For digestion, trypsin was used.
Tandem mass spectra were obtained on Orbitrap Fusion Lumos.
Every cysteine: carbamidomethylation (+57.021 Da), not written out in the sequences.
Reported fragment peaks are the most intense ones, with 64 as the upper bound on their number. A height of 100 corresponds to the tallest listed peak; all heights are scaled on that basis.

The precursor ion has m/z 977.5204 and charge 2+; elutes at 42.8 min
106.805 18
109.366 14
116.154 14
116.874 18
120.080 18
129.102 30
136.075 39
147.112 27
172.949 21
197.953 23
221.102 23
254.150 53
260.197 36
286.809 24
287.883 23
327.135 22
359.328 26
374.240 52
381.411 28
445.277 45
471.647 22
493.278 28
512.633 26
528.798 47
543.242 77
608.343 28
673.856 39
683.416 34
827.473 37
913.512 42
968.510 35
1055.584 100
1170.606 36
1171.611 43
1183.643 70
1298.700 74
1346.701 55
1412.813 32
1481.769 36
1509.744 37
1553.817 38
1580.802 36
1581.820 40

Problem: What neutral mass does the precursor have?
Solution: The calculation (m/z − 1.00728) × 2 returns 1953.026 Da.

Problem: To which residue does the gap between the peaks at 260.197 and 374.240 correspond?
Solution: Taking the difference yields 114.043, in agreement with asparagine (N), residue mass 114.043.

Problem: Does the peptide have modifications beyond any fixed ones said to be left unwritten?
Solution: No, there is none to report.

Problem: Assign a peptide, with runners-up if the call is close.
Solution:
#1 RIQTALTEAAQYYANLK: very strong

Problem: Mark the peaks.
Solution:
- y1, 147.112
- y2, 260.197
- y3, 374.240
- y4, 445.277
- y5, 608.343
- b6, 683.416
- b8, 913.512
- b10, 1055.584
- b11, 1183.643
- b12, 1346.701
- b12 2+, 673.856
- b14, 1580.802
- y1-H2O, 129.102
- parent-H2O 2+, 968.510
- int. YY, 327.135
- imm. Y, 136.075

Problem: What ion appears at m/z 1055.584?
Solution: The ion b10 accounts for m/z 1055.584: the first 10 residues (RIQTALTEAA), charge 1+.

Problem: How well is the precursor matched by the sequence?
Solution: The error is -2.9 ppm, given a calculated m/z of 977.5233.

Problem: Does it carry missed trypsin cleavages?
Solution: Missed cleavage count: 1; located after R1.

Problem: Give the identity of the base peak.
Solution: At m/z 1055.584: b10, corresponding to the first 10 residues (RIQTALTEAA), charge 1+.